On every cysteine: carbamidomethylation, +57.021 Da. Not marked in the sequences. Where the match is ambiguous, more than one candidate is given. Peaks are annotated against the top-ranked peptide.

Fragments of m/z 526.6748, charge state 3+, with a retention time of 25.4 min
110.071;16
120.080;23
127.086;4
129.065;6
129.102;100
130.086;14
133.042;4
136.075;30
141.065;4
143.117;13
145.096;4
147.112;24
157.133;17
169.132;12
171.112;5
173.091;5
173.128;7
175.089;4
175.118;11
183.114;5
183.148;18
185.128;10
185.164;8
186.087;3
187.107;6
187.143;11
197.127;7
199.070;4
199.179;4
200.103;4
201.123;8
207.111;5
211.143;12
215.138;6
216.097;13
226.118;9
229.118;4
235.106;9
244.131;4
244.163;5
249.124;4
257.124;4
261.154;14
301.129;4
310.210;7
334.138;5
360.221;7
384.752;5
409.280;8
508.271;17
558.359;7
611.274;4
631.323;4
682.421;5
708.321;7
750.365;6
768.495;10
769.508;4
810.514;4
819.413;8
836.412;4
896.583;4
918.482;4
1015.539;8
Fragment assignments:
129.102	y1-H2O
130.086	y1-NH3
147.112	y1
183.114	b2-NH3
244.131	y2-NH3
261.154	y2
360.221	y3
384.752	y7²⁺
558.359	y5
682.421	b7
768.495	y7
810.514	b8
896.583	y8
Possible sequences:
* KALAQGLKPIVVVNK (0.90)
Modified residues: none
Chemical formula: C73H132N20O18
Calculated monoisotopic mass: 1577.0028 Da
Backbone bonds with an ion: 6 of 14
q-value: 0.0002
Observed mass: 1577.003 Da

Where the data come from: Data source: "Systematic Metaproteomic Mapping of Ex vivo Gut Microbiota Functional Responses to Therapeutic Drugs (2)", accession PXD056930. Recorded for this sample: organism: human gut metagenome; material: feces (ex vivo cultured gut microbiota). Protease for the digest: trypsin. The instrument in this experiment was Orbitrap Exploris 480; ions were fragmented by HCD.